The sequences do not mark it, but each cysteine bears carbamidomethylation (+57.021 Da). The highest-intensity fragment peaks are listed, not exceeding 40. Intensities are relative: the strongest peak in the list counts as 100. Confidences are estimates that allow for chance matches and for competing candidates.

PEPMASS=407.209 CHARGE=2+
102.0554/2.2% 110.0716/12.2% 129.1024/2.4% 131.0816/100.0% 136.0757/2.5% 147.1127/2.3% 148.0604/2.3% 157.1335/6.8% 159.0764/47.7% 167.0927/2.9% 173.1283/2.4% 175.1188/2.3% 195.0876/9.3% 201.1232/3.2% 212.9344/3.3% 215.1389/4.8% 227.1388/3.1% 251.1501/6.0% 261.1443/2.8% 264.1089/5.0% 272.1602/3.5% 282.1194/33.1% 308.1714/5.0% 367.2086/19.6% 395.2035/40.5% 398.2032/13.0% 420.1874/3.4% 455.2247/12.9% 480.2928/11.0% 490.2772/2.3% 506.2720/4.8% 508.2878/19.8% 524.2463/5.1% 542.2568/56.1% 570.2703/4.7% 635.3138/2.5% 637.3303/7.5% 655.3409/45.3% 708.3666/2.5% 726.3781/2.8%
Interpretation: SALSGHLE
Confidence: secure
Mods: none | Chemical formula: C34H56N10O13 | Explained intensity: 82% | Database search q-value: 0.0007 | Observed mass: 812.403 Da | Specificity: one end was not made by the enzyme | Order not shown by the fragments: none
Interpreted peaks:
- 102.0554: immonium E
- 110.0716: immonium H
- 131.0816: a2
- 148.0604: y1
- 159.0764: b2
- 167.0927: internal GH-CO
- 173.1283: internal LS-CO
- 195.0876: internal GH
- 201.1232: internal LS
- 251.1501: internal HL
- 261.1443: y2
- 264.1089: internal SGH-H2O
- 272.1602: b3
- 282.1194: internal SGH
- 308.1714: internal GHL
- 395.2035: internal LSGH
- 398.2032: y3
- 455.2247: y4
- 524.2463: y5-H2O
- 542.2568: y5
- 637.3303: y6-H2O
- 655.3409: y6
- 708.3666: y7-H2O
- 726.3781: y7

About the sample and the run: Origin (species): Homo sapiens. Conditions of this sample: strain: U2OS; material: cell lysate pull-down (bound fraction); extract: nanotrap immunoprecipitation. The sample was digested using trypsin. Analysis was carried out on Q Exactive HF. Multiply charged fragments may be listed at their singly charged m/z, since the data were charge-deconvoluted.